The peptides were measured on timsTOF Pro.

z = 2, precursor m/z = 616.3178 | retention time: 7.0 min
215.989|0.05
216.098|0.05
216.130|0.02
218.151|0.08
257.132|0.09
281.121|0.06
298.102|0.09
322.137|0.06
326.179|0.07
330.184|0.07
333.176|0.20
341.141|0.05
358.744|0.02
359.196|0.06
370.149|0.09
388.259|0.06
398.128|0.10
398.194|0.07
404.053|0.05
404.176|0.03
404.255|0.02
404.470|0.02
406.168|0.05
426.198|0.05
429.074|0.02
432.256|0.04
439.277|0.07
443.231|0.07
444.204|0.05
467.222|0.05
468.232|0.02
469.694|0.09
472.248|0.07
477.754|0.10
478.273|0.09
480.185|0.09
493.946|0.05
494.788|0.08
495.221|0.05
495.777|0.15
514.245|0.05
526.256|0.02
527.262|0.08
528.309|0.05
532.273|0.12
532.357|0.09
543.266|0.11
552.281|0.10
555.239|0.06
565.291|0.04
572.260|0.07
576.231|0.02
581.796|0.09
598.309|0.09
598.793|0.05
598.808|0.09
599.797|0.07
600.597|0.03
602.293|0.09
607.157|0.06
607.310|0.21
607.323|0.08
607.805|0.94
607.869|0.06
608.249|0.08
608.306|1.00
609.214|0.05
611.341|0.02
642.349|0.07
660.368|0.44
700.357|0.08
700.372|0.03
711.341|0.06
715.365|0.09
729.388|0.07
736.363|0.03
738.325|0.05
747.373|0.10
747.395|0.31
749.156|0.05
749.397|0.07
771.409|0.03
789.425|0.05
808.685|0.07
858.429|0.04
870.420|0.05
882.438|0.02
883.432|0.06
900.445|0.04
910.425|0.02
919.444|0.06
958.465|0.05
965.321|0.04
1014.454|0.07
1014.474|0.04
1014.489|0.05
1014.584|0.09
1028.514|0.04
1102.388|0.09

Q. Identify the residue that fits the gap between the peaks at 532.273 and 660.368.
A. Here the gap is 128.095, a match for lysine (K) with its residue mass of 128.095.

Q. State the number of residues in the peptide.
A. 11 amino acid residues.

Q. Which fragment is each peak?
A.
y2 +AK	218.151
y3 +D	333.176
y5 +AQ	532.273
y6 +K	660.368
y7 +S	747.395
y10++ +DIQ	552.281
b5	572.260
b6 +K	700.357
b7 +A	771.409
b9 +QD	1014.489
b10++ +A	543.266
y4-H2O	443.231
y4-NH3	444.204
y6-H2O	642.349
y7-H2O	729.388
y8-NH3	858.429
b4-H2O	467.222
b5-NH3	555.239
b8-NH3	882.438
a2	216.098
precursor-H2O++	607.310
precursor-NH3++	607.805
precursor-NH3++ iso1	608.306

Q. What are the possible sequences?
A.
1) QDIQSKAQDAK, probability 99%